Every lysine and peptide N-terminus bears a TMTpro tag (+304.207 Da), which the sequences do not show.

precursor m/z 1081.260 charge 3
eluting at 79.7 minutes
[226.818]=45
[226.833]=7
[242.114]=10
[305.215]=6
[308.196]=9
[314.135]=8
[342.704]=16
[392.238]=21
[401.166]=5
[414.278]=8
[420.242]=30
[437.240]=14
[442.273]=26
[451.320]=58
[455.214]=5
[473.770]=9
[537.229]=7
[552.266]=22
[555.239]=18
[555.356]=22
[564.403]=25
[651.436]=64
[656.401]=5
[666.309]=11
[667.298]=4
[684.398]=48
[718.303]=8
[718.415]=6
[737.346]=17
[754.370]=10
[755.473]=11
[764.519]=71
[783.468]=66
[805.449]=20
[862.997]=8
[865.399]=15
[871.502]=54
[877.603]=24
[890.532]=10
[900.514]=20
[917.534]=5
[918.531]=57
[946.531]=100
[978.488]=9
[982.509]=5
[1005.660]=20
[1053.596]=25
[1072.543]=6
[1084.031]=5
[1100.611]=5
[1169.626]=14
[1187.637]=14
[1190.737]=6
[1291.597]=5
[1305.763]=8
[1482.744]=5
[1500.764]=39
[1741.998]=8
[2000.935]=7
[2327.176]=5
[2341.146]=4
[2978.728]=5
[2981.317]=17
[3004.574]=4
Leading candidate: HIEVYPGSPTDPPLEDNAQILSIK
Certainty: 0.99
Other possibilities: none
Theoretical neutral mass: 3240.7527 Da; Backbone bonds with an ion: 16 of 23; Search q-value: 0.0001; From protein: ABC-type organic solvent transporter, solute-binding periplasmic protein (Bd3120, Q6MIN3); Residues: 108-131
What each peak is:
- y1, 451.320
- y2, 564.403
- y3, 651.436
- y4, 764.519
- y5, 877.603
- y6, 1005.660
- y8, 1190.737
- y9, 1305.763
- y13, 1741.998
- y13 2+, 871.502
- b1, 442.273
- b2, 555.356
- b3, 684.398
- b3 2+, 342.704
- b4, 783.468
- b4 2+, 392.238
- b5, 946.531
- b5 2+, 473.770
- b7, 1100.611
- b8, 1187.637
- b11, 1500.764
- y13-NH3 2+, 862.997
- b8-H2O, 1169.626
- b11-H2O, 1482.744
- a1, 414.278
- a3, 656.401
- a4, 755.473
- a5, 918.531
- int(PGS), 242.114
- int(PPL), 308.196
- int(PTD), 314.135
- int(SPTD), 401.166
- int(PPLE), 437.240
- int(PLED), 455.214
- int(PPLED), 552.266
- int(PGSPTD), 555.239
- int(PPLEDN), 666.309
- intact tag, 305.215

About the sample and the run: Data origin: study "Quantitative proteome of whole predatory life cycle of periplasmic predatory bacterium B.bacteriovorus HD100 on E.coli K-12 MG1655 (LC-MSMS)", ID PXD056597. The sample derives from Bdellovibrio bacteriovorus HD100. Sample conditions: strain: HD100 and K-12 MG1655; material: cell pellet; genotype: wild type; medium: Ca/HEPES buffer. The digestion used trypsin. Measured on Orbitrap Fusion Lumos.